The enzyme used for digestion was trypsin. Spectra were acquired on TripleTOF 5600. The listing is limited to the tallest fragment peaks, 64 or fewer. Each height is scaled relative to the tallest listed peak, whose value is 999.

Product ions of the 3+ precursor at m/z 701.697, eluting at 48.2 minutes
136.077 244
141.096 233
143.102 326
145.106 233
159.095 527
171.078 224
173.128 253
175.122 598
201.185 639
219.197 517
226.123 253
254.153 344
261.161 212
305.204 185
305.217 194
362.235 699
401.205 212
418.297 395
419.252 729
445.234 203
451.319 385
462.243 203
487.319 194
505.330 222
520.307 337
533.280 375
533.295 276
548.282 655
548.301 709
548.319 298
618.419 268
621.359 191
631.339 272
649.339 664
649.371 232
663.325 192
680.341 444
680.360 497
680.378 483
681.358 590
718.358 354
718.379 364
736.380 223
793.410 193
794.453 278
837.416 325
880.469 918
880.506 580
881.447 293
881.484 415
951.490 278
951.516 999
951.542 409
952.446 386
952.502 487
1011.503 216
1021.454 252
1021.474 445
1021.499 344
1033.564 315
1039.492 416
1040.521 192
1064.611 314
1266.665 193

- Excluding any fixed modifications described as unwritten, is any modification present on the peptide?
  Yes. Mods: an iTRAQ 8-plex tag on the N-terminus and deamidation on N7.

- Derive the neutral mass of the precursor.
  The neutral mass is 2102.069 Da, from (m/z − 1.00728) × 3.

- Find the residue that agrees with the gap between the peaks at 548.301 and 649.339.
  Difference 101.038, in line with threonine (T) (residue mass 101.048).

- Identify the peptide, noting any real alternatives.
  (+304.21)-GGETSTN(+0.98)SIASIFAWTR - near certain, 99%

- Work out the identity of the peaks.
  175.12 (y1), 462.24 (y3), 533.28 (y4), 680.36 (y5), 880.47 (y7), 951.52 (y8), 1266.67 (y11), 362.24 (b1), 419.25 (b2), 548.30 (b3), 649.34 (b4), 736.38 (b5), 837.42 (b6), 952.45 (b7), 1039.49 (b8), 663.33 (y5-NH3), 631.34 (b4-H2O), 718.36 (b5-H2O), 1021.47 (b8-H2O), 520.31 (a3), 261.16 (int(IF)), 159.10 (W immonium)

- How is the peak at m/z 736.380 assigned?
  Peak at m/z 736.380, assigned b5: the first 5 residues (GGETS), charge 1+.